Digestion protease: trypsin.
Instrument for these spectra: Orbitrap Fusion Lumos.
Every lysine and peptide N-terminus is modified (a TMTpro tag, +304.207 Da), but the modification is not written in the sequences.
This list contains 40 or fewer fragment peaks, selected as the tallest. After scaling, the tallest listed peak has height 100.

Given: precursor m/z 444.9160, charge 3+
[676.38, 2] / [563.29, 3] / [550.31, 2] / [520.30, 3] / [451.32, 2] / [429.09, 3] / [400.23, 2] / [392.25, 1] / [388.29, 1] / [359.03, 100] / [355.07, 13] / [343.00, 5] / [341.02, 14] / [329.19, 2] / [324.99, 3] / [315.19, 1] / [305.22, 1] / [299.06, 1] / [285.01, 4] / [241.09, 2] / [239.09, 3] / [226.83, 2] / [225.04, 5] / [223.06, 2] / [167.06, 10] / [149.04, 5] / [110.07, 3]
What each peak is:
400.23 → y(3) +PQR
563.29 → y(4) +Y
676.38 → y(5) +I
392.25 → b(1) +S
520.30 → b(2) +Q
329.19 → b(3)++ +H
110.07 → Imm-H
305.22 → cleaved tag
Peptide matches:
1) SQHIYPQR, good
Mods: only the fixed ones
Chemical formula: C53[13C]7H94N16[15N]2O16
Theoretical neutral mass: 1331.7271 Da
Mass error: -0.7 ppm
Bonds covered: 5 of 7
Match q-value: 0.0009